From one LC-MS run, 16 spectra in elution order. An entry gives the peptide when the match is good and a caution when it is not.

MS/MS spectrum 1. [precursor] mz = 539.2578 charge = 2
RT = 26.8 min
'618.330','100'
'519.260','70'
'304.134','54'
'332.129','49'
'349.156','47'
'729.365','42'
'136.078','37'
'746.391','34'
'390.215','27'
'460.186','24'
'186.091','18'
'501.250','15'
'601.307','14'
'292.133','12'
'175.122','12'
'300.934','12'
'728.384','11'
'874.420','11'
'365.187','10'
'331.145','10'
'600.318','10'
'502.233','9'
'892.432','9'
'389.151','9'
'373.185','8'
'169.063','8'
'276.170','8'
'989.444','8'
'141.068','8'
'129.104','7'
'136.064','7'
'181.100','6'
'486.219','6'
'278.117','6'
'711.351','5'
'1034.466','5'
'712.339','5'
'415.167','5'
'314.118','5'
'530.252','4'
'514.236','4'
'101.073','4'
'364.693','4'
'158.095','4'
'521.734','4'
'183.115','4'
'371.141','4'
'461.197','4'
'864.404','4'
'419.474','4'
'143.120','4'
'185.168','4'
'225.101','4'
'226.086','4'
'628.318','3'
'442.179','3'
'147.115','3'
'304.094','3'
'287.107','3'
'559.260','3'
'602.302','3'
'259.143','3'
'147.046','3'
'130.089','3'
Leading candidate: ANYQ(-nh3)VENTR, probability 75%
Fragment ions: imm Y 136.078; a2 158.095; b2-NH3 169.063; y1 175.122; b2 186.091; y2-NH3 259.143; y2 276.170; int(NY) 278.117; b3-H2O 331.145; b3-NH3 332.129; b3 349.156; y6(2+) 365.187; y3-NH3 373.185; int(NYQ(-nh3)) 389.151; y3 390.215; b4-H2O 442.179; b4 460.186; y4-H2O 501.250; y4-NH3 502.233; y4 519.260; p-H2O(2+) 530.252; b5 559.260; y5-H2O 600.318; y5-NH3 601.307; y5 618.330; y6-H2O 711.351; y6-NH3 712.339; y6 729.365; y7-H2O 874.420; y7 892.432; y8-NH3 989.444

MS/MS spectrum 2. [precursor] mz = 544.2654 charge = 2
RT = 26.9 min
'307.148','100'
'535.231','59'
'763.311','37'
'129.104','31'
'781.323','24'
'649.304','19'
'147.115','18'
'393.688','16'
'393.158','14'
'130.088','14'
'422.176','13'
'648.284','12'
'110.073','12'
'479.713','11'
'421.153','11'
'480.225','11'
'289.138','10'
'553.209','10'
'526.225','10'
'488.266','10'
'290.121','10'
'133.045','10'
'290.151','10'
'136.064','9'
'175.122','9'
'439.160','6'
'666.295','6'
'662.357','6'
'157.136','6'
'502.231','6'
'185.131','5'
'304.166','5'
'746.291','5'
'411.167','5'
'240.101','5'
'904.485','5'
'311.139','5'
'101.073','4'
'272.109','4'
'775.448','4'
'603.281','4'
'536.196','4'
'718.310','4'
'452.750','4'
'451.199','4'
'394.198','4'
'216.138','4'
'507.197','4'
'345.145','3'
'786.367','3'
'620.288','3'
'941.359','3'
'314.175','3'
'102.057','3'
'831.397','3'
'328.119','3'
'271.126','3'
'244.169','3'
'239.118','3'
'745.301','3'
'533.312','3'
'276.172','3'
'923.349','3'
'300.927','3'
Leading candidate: QQIDTPN(deam)DR, probability 85%
Protein match: ABC transporter ATP-binding protein (CNY62_02695, A0A1D2L7Y9) | Position in protein: 554-562
Fragment ions: a1 101.073; y1 175.122; b2-H2O 239.118; b2-NH3 240.101; y2 290.151; y4 502.231; y5 603.281; y6 718.310; y7 831.397

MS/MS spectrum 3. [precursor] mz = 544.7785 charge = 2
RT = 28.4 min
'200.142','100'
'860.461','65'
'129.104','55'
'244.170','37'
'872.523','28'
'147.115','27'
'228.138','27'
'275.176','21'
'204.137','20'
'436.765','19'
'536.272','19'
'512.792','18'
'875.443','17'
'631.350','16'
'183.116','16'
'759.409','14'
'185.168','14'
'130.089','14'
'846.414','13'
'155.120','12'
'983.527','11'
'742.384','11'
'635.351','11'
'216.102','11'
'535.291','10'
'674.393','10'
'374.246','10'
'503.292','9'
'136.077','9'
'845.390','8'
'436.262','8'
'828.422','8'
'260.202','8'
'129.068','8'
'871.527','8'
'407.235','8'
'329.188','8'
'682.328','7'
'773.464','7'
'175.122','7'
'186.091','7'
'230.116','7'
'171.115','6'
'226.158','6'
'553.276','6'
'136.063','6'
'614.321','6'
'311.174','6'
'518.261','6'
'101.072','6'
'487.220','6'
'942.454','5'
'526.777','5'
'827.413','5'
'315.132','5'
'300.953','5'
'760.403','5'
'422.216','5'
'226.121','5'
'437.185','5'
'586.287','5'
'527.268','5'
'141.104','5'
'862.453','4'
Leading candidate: NNN(-nh3)KVEYPK, probability 60%; else N(-nh3)NNKVEYPK, probability 5%; else NN(-nh3)NKVEYPK, probability 5%
Fragment ions, assuming the first: y1-H2O 129.104; y1-NH3 130.089; imm Y 136.077; y1 147.115; y2-H2O 226.158; y2 244.170; y3 407.235; y7-NH3(2+) 422.216; b4-NH3 437.185; y4-H2O 518.261; y4 536.272; b5 553.276; y5 635.351; b6 682.328; b7 845.390; y7 860.461; b8 942.454

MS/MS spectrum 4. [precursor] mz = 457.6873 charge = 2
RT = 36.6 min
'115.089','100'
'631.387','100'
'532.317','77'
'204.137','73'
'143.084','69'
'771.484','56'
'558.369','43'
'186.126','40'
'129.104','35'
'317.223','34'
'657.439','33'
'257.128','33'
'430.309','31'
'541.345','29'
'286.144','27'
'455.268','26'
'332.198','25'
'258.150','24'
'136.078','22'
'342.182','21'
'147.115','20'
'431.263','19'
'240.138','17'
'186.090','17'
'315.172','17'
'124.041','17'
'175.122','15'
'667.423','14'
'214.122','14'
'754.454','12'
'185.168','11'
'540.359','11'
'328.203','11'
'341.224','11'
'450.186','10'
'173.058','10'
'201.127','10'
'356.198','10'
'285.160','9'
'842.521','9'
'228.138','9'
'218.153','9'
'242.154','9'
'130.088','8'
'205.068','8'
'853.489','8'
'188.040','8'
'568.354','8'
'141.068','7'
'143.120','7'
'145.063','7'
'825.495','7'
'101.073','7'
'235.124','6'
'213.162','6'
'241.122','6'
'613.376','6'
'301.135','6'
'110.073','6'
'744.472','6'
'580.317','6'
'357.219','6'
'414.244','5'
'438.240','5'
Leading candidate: no confident match

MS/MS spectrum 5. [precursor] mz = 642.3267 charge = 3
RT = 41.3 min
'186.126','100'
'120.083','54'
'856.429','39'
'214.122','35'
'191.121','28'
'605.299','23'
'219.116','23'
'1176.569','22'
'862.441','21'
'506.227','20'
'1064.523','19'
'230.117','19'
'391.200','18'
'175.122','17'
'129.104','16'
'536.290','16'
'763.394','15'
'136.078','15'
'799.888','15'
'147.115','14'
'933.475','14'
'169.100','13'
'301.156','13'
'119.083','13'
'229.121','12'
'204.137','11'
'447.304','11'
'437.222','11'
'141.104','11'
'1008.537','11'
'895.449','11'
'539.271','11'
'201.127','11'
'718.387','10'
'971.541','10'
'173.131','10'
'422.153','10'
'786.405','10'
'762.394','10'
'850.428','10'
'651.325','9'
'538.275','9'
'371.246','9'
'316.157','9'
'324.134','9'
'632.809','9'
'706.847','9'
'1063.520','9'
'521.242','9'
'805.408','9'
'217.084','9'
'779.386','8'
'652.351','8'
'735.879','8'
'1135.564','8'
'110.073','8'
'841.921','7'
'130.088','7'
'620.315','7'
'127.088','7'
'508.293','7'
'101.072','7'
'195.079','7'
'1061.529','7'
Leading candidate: NVLGEHVN(deam)QAGSLVDSER, probability 90%; else NVLGEHVNQ(deam)AGSLVDSER, probability 5%
Protein match: Alanine--tRNA ligase (alaS, A0A1D2KAI1) | Position in protein: 582-599
Fragment ions, assuming the first: imm Q 101.072; imm H 110.073; y1 175.122; a2 186.126; b2 214.122; int(GEH) 324.134; y3 391.200; int(LGEH) 437.222; y4 506.227; y5 605.299; y13(2+) 706.847; y6 718.387; y15(2+) 799.888; y7 805.408; y16(2+) 856.429; y8 862.441; y9 933.475; y10 1061.529; y11 1176.569

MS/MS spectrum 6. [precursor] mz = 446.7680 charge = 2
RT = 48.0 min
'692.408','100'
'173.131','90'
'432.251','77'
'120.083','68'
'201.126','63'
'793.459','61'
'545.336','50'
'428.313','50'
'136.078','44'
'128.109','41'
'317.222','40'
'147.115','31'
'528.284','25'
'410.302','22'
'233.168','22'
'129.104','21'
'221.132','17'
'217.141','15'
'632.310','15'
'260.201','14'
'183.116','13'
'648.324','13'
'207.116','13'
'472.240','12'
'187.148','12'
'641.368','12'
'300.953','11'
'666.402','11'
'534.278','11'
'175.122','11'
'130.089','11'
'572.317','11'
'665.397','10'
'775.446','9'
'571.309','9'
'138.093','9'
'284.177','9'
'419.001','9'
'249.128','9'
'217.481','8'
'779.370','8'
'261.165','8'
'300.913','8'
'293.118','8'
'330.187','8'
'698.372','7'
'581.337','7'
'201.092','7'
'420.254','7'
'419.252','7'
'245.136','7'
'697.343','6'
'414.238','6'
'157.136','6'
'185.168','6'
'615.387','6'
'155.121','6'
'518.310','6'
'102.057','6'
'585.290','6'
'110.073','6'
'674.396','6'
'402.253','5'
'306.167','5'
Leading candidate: VTFLN(deam)GLK, probability 99%
Protein match: Putative exopolyphosphatase, Ppx (BTBSAS_90033, A0A1D2K261) | Position in protein: 194-201
Fragment ions: imm F 120.083; y1-H2O 129.104; y1-NH3 130.089; y1 147.115; a2 173.131; b2-H2O 183.116; b2 201.126; int(TF-CO) 221.132; int(FL-CO) 233.168; int(TF) 249.128; y2 260.201; int(FL) 261.165; y3 317.222; b3-H2O 330.187; y4-H2O 414.238; y4 432.251; y5 545.336; y6 692.408; y7-H2O 775.446; y7 793.459

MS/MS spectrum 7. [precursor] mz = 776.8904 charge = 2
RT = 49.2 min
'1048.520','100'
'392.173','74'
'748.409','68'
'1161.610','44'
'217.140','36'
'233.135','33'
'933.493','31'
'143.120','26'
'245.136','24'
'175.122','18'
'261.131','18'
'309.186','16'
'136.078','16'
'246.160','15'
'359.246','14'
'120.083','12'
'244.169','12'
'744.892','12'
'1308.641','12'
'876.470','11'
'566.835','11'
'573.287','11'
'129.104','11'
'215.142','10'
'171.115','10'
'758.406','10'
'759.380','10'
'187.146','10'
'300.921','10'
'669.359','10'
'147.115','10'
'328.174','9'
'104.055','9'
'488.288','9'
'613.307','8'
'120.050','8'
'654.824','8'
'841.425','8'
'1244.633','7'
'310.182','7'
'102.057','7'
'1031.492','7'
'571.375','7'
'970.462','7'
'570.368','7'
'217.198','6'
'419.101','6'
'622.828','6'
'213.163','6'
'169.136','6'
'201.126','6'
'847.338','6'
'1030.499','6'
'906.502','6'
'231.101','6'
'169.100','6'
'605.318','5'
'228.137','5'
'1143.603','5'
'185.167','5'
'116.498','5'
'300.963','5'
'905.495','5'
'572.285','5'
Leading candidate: MLM(ox)IN(deam)GQPYEIAR, probability 98%
Protein match: DUF1027 domain-containing protein (BTBSAS_10106, A0A1D2LL36) | Position in protein: 1-13
Fragment ions: imm E 102.057; imm M 104.055; imm Y 136.078; y1 175.122; a2 217.140; int(LM(ox)-CO) 233.135; b2 245.136; y2 246.160; int(LM(ox)) 261.131; b3-CH4SO 328.174; y3 359.246; b3 392.173; y4 488.288; b6-CH4SO 613.307; y11-CH4SO(2+) 622.828; y11(2+) 654.824; p-CH4SO(2+) 744.892; y6 748.409; y7 876.470; y8 933.493; y9-NH3 1031.492; y9 1048.520; y10-H2O 1143.603; y10 1161.610; y11 1308.641

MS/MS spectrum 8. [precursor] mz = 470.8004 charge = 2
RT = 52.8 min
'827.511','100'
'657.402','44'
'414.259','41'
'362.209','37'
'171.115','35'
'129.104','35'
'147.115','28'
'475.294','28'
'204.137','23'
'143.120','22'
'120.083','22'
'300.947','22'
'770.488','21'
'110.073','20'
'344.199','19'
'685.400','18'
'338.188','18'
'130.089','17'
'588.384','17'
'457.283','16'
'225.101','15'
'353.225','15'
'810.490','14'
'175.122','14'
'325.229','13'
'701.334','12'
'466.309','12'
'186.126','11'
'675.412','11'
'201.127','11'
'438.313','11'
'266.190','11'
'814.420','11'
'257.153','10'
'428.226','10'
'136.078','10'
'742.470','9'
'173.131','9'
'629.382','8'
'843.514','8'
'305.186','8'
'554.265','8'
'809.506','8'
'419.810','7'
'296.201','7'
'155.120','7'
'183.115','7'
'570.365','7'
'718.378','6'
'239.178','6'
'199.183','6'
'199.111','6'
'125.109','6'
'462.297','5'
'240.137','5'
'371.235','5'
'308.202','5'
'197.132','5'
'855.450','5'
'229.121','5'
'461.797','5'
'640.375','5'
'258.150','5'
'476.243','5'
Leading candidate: unknown

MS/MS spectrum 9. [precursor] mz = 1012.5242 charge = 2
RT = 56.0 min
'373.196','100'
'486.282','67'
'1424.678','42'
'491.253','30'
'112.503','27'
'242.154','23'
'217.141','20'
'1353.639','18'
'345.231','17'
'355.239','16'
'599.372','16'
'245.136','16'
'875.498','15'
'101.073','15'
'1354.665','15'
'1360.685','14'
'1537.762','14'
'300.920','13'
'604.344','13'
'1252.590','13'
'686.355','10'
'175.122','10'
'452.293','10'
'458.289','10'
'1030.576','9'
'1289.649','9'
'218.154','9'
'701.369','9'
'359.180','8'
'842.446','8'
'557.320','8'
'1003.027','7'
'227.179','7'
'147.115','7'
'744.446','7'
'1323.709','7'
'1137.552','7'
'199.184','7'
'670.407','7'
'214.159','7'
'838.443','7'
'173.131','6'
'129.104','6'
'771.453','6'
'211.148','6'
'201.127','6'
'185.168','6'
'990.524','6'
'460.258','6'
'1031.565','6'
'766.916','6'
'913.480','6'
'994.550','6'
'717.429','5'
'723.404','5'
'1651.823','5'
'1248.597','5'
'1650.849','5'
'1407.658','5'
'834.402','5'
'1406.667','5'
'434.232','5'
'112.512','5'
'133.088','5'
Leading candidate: MIQLIATDM(ox)DGTLLGSEAK picked at isotope +1, probability 99%
Fragment ions: imm Q 101.073; y1-H2O 129.104; y1 147.115; int(LI-CO) 199.184; y2-NH3 201.127; int(IQ-CO) 214.159; a2 217.141; y2 218.154; int(LI) 227.179; int(IQ) 242.154; b2 245.136; int(IQL) 355.239; b3 373.196; y4 434.232; a4 458.289; b4 486.282; y5 491.253; b5 599.372; y6 604.344; b6 670.407; y7 717.429; b7 771.453; y9 875.498; y10 990.524; y11 1137.552; y12 1252.590; y13-CH4SO 1289.649; y13 1353.639; y14-CH4SO 1360.685; y14-H2O 1406.667; y14-NH3 1407.658; y14 1424.678; y15 1537.762; y16 1650.849

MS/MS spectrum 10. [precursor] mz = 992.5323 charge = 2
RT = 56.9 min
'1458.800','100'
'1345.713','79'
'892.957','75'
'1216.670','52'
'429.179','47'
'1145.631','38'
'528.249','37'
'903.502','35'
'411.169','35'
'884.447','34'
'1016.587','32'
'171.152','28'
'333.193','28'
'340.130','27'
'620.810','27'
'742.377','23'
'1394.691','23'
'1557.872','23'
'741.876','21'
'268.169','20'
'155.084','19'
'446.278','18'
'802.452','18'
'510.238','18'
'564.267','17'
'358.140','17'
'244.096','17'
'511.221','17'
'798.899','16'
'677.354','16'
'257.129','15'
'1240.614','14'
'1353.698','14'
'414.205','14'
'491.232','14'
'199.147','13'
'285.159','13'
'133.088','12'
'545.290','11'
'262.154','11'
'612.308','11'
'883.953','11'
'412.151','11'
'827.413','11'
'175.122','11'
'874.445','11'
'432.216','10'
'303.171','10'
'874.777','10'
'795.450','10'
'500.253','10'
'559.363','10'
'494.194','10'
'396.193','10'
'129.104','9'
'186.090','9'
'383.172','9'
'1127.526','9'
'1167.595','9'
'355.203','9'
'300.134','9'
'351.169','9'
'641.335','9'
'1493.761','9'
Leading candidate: VVPGLSQESYQHLIENGL picked at isotope +1, probability 80%
Fragment ions: a2 171.152; b2 199.147; y3-H2O 285.159; y3 303.171; y4-H2O 414.205; y4 432.216; y7 795.450; y16-H2O(2+) 883.953; y16-NH3(2+) 884.447; y16(2+) 892.957

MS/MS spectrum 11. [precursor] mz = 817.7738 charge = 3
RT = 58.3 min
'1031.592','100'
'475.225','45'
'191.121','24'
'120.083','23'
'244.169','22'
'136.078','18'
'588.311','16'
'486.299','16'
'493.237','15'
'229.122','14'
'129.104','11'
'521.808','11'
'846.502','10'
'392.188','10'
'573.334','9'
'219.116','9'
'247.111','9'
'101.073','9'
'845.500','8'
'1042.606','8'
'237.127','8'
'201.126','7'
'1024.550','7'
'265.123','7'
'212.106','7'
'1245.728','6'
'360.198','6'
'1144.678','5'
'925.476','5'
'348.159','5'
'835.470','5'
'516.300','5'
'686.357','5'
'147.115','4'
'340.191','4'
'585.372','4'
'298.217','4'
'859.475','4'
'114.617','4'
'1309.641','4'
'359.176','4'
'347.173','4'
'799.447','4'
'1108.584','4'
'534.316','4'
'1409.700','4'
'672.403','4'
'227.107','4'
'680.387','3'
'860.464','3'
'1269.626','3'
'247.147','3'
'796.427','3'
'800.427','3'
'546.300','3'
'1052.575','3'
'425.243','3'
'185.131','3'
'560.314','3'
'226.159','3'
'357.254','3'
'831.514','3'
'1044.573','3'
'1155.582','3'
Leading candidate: none found

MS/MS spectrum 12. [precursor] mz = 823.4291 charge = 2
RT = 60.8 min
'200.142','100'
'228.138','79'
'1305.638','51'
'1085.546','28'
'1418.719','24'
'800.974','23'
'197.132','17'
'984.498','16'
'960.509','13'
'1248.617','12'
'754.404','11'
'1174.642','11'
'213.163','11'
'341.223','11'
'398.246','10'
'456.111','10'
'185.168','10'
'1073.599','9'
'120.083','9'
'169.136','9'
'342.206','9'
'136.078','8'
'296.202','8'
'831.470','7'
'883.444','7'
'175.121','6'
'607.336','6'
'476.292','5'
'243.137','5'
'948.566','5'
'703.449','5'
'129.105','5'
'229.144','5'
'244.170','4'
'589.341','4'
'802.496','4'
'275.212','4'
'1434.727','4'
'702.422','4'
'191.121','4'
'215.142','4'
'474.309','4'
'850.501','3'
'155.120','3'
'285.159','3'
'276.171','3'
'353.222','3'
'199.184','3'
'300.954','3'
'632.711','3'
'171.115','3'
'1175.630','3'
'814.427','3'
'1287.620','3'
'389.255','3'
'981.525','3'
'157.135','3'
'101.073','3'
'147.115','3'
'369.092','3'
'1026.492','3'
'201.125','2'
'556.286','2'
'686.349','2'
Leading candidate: (cam)-GLIGYTTEFMSLTR, probability 70%
Fragment ions: imm F 120.083; imm Y 136.078; int(IG) 171.115; y1 175.121; int(LT-H2O) 197.132; a2 200.142; int(SL) 201.125; int(LT) 215.142; b2 228.138; b2+i 229.144; y2 276.171; b3 341.223; y3 389.255; b4 398.246; y4 476.292; y5 607.336; y6 754.404; p-H2O(2+) 814.427; y7 883.444; y8 984.498; y9 1085.546; y10 1248.617; y11-H2O 1287.620; y11 1305.638; y12 1418.719

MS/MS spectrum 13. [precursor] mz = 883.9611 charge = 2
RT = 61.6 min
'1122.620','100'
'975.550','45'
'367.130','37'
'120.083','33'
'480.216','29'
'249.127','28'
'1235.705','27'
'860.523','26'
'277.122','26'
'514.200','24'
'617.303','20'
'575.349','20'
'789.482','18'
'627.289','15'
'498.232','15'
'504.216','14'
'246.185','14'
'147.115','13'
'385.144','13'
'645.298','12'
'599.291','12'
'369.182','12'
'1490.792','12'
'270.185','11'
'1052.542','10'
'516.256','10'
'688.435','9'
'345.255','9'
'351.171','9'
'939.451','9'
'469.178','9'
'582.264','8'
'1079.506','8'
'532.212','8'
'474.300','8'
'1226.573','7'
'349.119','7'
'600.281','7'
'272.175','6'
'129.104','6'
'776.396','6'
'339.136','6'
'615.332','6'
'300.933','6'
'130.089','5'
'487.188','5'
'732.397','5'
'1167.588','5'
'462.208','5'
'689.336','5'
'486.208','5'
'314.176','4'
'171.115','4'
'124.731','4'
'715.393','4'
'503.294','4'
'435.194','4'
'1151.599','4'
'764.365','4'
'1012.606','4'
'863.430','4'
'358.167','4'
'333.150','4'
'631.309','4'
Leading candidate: FEN(-nh3)GTIFDATITEVVK, probability 70%
Fragment ions: imm F 120.083; y1-H2O 129.104; y1-NH3 130.089; y1 147.115; y2 246.185; a2 249.127; b2 277.122; y3 345.255; int(N(-nh3)GTI) 369.182; int(EN(-nh3)GT) 385.144; int(FDAT) 435.194; y4 474.300; a5 504.216; b5-H2O 514.200; b5 532.212; y5 575.349; a6 617.303; b6-H2O 627.289; b6 645.298; y6 688.435; y7 789.482; y8 860.523; y9 975.550; y10 1122.620; y11 1235.705; y14 1490.792

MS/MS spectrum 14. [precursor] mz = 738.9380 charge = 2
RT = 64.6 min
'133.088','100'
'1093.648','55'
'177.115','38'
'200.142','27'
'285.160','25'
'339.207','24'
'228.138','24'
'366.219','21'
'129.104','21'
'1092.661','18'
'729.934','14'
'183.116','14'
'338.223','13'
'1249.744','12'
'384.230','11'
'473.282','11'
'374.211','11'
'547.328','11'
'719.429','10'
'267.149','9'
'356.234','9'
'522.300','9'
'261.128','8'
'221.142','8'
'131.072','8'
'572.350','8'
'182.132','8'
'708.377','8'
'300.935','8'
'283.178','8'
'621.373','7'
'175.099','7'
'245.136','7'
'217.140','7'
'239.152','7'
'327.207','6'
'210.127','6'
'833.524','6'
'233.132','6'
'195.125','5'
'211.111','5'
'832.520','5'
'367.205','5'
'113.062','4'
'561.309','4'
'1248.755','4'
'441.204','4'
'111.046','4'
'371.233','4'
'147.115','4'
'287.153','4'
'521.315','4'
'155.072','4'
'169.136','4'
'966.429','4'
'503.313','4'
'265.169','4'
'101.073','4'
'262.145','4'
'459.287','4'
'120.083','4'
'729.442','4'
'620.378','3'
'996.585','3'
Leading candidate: QVGVPYIVVFLN(deam)K, probability 98%
Fragment ions: a1 101.073; imm F 120.083; y1-H2O 129.104; y1 147.115; a2 200.142; b2-H2O 210.127; b2-NH3 211.111; b2 228.138; y2 262.145; b3-H2O 267.149; b3 285.160; a4 356.234; b4-H2O 366.219; b4-NH3 367.205; int(PYI) 374.211; b4 384.230; int(VPYI) 473.282; y4 522.300; y9(2+) 547.328; int(PYIVV) 572.350; y5 621.373; int(PYIVVF) 719.429; p-H2O(2+) 729.934; y7 833.524; y8 996.585; y9 1093.648; y11 1249.744

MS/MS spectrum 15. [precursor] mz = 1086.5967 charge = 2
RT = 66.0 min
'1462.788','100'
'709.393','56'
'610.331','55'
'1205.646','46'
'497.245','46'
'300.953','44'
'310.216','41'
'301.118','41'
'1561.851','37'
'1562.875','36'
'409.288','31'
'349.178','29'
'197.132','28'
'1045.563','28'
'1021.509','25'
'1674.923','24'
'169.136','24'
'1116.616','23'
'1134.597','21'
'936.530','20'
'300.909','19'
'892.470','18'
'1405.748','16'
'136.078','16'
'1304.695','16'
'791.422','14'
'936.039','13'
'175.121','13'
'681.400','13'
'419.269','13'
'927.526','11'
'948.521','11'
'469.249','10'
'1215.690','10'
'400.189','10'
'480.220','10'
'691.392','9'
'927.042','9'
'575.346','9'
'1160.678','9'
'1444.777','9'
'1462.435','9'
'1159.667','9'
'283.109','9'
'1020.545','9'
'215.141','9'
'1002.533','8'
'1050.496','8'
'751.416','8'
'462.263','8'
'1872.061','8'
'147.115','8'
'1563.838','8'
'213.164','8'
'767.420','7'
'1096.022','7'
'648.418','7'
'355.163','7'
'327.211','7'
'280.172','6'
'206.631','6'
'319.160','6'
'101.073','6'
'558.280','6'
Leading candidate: N(deam)GQPVLVGTVAIETSELISDK picked at isotope +1, probability 85%; else NGQ(deam)PVLVGTVAIETSELISDK picked at isotope +1, probability 5%
Protein match: Protein translocase subunit SecA (secA, A0A2X0R1Y7) | Position in protein: 427-447
Fragment ions, assuming the first: imm Q 101.073; y1 147.115; int(PV-CO) 169.136; int(PV) 197.132; int(VL) 213.164; b3-H2O 283.109; b3 301.118; int(PVL) 310.216; y3 349.178; int(PVLV) 409.288; y4 462.263; a5 469.249; b5-NH3 480.220; b5 497.245; y5 575.346; b6 610.331; a7 681.400; b7-H2O 691.392; b7 709.393; y7 791.422; y8 892.470; y18-H2O(2+) 927.042; y18-NH3(2+) 927.526; y18(2+) 936.039; b10-H2O 948.521; b11-NH3 1020.545; y9 1021.509; y10 1134.597; y11 1205.646; y12 1304.695; y13 1405.748; y14-H2O 1444.777; y14 1462.788; y15 1561.851; y16 1674.923

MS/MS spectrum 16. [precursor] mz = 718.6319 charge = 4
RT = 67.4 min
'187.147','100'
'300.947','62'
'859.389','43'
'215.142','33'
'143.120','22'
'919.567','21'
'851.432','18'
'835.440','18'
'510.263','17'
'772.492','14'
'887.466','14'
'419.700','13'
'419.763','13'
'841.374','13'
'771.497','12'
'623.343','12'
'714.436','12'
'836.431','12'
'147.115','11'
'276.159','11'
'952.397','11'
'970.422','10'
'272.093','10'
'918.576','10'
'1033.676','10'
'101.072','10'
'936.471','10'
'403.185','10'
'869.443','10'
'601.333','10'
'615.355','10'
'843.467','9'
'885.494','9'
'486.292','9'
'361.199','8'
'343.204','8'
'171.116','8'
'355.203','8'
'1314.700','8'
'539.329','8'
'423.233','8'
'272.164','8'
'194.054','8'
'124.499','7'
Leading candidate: TLTGIAASDGIAVGPAYLLVEPDLSFEK and an aluminium ion in place of three protons (+23.958 Da), position not fixed by the fragments, probability 40%
Fragment ions: int(GI-CO) 143.120; y1 147.115; int(GI) 171.116; a2 187.147; b2 215.142; int(LTG) 272.164; y2 276.159; int(TGIA) 343.204; b4-H2O 355.203; y3 423.233; b5 486.292; y4 510.263; b6-H2O 539.329; y5 623.343; y7-H2O 841.374; y15(2+) 851.432; y7 859.389; b10-H2O 869.443; b10 887.466; y8-H2O 970.422

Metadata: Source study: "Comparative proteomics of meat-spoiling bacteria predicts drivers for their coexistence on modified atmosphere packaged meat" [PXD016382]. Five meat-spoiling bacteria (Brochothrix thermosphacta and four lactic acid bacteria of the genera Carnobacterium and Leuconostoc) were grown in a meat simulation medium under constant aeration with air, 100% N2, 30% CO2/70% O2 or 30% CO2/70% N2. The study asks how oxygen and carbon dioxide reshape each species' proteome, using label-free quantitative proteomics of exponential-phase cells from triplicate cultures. Conditions of this sample: material: bacterial cells; medium: meat simulation medium; time: exponential growth phase. The proteins underwent trypsin digestion. Instrument: Q Exactive HF-X (fragmentation by HCD).